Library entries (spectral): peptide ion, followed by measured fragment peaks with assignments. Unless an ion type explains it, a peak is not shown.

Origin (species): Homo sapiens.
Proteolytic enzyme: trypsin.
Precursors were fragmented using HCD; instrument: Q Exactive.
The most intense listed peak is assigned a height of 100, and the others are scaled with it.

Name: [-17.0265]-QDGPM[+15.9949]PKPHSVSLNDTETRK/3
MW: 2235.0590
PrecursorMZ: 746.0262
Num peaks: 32
129.102 31 y1-H2O+
147.112 16 y1+
226.155 16 PK internal
353.145 13 a4+
381.139 24 b4+
404.260 21 y3+
494.220 41 b9++
508.251 11 PHSVS internal
528.174 17 b5+
528.731 33 b10-H2O++
532.270 14 y9++
537.736 58 b10++
578.266 25 b11-H2O++
587.272 17 b11++
621.780 42 b12-H2O++
630.785 37 b12++
634.349 45 y5+
670.669 10 y18+++
687.328 11 b13++
724.692 64 precursor-CH4SO+++
740.023 30 precursor-H2O+++
740.353 46 precursor-NH3+++
742.376 34 y13++
749.376 28 y6+
801.861 15 b15++
854.951 39 y15++
863.419 75 y7+
976.504 37 y8+
987.438 12 b9+
1046.507 11 y9-NH3+
1063.534 100 y9+
1162.613 18 y10+
Confidence: firm

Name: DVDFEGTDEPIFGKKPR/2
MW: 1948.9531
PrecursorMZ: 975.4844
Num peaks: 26
120.081 13 immonium F
175.119 25 y1+
187.107 17 a2+
215.102 18 b2+
272.171 34 y2+
330.129 61 b3+
392.144 14 DFE internal
400.267 21 y3+
449.201 13 a4+
477.197 17 b4+
585.382 24 y5+
606.237 11 b5+
672.865 30 y12++
732.448 26 y6+
737.390 11 y13++
810.920 37 y14++
868.434 35 y15++
917.963 13 y16++
942.585 100 y8+
966.477 20 precursor-H2O++
966.982 31 precursor-H2O++ 13C
1071.632 51 y9+
1186.657 31 y10+
1287.704 19 y11+
1344.725 77 y12+
1473.765 37 y13+
Confidence: firm

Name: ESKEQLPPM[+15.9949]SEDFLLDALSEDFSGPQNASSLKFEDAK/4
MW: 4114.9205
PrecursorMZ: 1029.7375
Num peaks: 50
120.081 24 immonium F
129.102 37 y1-H2O+
147.113 16 y1+
218.150 77 y2+
226.118 9 PQ internal
258.108 11 EQ internal
300.155 16 LDA internal
332.108 16 SED internal
333.176 23 y3+
342.148 14 PPM[+15.9949] internal
371.192 12 EQL internal
456.208 15 b4-H2O+
462.219 19 y4+
499.287 23 KEQL internal
558.222 17 PPM[+15.9949]SE internal
584.266 12 b5-H2O+
602.277 16 b5+
609.290 42 y5+
673.249 47 PPM[+15.9949]SED internal
687.368 13 a6+
697.350 84 b6-H2O+
715.361 100 b6+
717.863 28 y13++
737.381 28 y6+
746.374 52 y14++
767.839 15 b13++
789.889 38 y15++
812.416 12 b7+
824.381 17 b14++
850.467 11 y7+
863.424 41 y16++
920.938 37 y17++
937.499 15 y8+
973.956 12 b17++
976.449 10 y18-H2O++
985.459 36 y18++
1020.466 16 y19-NH3++
1024.528 34 y9+
1085.517 44 y20++
1095.566 22 y10+
1121.034 35 y21++
1134.528 28 y31+++
1134.862 64 y31+++ 13C
1178.549 63 y22++
1209.608 19 y11+
1235.090 40 y23++
1291.635 11 y24++
1434.720 21 y13+
1491.742 24 y14+
1578.770 19 y15+
Confidence: firm

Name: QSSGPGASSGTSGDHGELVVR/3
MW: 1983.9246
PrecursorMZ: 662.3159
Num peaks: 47
101.071 26 a1+
110.071 22 immonium H
127.086 14 GP-CO internal
155.081 23 GP internal
175.119 38 y1+
188.103 29 a2+
198.087 35 b2-H2O+
199.071 16 b2-NH3+
212.103 9 GPG internal
216.098 42 b2+
226.118 14 PGA internal
274.187 15 y2+
283.140 9 GPGA internal
285.119 16 b3-H2O+
303.129 10 b3+
342.141 17 b4-H2O+
343.124 14 b4-NH3+
373.255 12 y3+
405.234 31 y7++
486.339 21 y4+
491.259 10 y9++
497.198 40 b6-NH3+
534.774 22 y10++
567.251 8 b7-H2O+
585.299 13 y11++
613.809 29 y12++
615.382 10 y5+
648.320 8 y13-H2O++
656.310 97 precursor-H2O+++
657.324 46 y13++
672.403 56 y6+
691.835 18 y14-H2O++
700.840 100 y14++
736.359 36 y15++
755.864 10 y16-H2O++
764.870 47 y16++
804.391 12 y17-H2O++
809.461 41 y7+
813.396 62 y17++
841.907 24 y18++
885.423 19 y19++
981.510 20 y9+
1068.542 23 y10+
1158.464 10 b14-H2O+
1226.611 16 y12+
1313.643 13 y13+
1400.676 14 y14+
Confidence: firm

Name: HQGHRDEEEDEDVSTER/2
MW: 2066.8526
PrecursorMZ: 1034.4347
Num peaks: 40
110.071 4 immonium H
175.119 33 y1+
249.097 3 b2-NH3+
266.125 7 b2+
304.160 3 y2+
492.239 6 y4+
574.283 4 y5-NH3+
591.308 82 y5+
616.306 8 b5+
706.333 13 y6+
731.330 22 b6+
739.282 6 b12++
788.822 4 b13++
817.367 4 y7-H2O+
835.376 45 y7+
860.373 8 b7+
873.362 3 y14++
873.862 5 y14++ 13C
901.874 9 y15++
950.403 8 y8+
957.387 3 y16-NH3++
965.905 5 y16++
989.418 10 b8+
1025.425 56 precursor-H2O++
1025.921 100 precursor-NH3++
1079.443 11 y9+
1118.458 10 b9+
1208.485 9 y10+
1216.459 3 b10-NH3+
1233.485 45 b10+
1319.517 3 y11-H2O+
1337.530 16 y11+
1362.523 6 b11+
1434.549 3 y12-H2O+
1452.564 8 y12+
1460.530 3 b12-NH3+
1477.553 52 b12+
1576.618 5 b13+
1785.708 3 y15-NH3+
1893.746 10 b16+
Confidence: firm